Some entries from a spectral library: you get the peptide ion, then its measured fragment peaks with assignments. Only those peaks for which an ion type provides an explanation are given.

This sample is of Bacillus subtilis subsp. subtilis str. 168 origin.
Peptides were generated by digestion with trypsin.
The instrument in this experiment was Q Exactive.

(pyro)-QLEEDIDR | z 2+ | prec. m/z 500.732
102.055[58] [immonium E]
175.119[78] [y1]
197.129[100] [a2]
207.113[12] [b2-H2O]
225.123[27] [b2]
290.146[54] [y2]
403.227[16] [y3]
518.255[30] [y4]
647.306[16] [y5]
ID confidence: 99%

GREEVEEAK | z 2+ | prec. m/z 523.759
102.055[26] [immonium E]
129.102[93] [y1-H2O]
130.087[61] [y1-NH3]
147.113[99] [y1]
197.102[15] [b2-NH3]
200.139[17] [y2-H2O]
218.150[100] [y2]
329.182[12] [y3-H2O]
472.213[13] [b4]
476.239[6] [y4]
571.280[15] [b5]
700.324[51] [b6]
801.371[29] [a7]
829.372[89] [b7]
872.410[15] [a8]
900.406[25] [b8]
1046.506[91] [p]
ID confidence: 99%